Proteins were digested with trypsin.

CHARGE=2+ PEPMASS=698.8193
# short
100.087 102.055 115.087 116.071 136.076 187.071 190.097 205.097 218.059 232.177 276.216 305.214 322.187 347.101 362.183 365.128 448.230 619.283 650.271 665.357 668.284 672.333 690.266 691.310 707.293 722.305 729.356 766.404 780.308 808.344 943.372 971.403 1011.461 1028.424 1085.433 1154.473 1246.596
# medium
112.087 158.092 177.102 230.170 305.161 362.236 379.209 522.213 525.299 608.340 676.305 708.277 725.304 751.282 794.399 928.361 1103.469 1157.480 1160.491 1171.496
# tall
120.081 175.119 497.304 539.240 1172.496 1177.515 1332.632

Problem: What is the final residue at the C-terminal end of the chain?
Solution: Arginine, written R.

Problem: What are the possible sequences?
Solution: {"[TMTpro]-GYM[Oxidation]GEC[Carbamidomethyl]GFR": "confident"}

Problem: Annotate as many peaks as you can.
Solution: 175.119 [y1], 322.187 [y2], 379.209 [y3], 539.240 [y4], 668.284 [y5], 725.304 [y6], 362.236 [b1], 525.299 [b2], 672.333 [b3], 729.356 [b4], 158.092 [y1-NH3], 305.161 [y2-NH3], 362.183 [y3-NH3], 522.213 [y4-NH3], 650.271 [y5-H2O], 707.293 [y6-H2O], 708.277 [y6-NH3], 808.344 [y7-CH4SO], 971.403 [y8-CH4SO], 608.340 [b3-CH4SO], 665.357 [b4-CH4SO], 794.399 [b5-CH4SO], 497.304 [a2], 177.102 [int. GF-CO], 187.071 [int. GE], 205.097 [int. GF], 218.059 [int. C[Carbamidomethyl]G], 347.101 [int. GEC[Carbamidomethyl]], 365.128 [int. C[Carbamidomethyl]GF], 102.055 [imm(E)], 112.087 [imm(R-NH3)], 120.081 [imm(F)], 136.076 [imm(Y)], 305.214 [whole tag]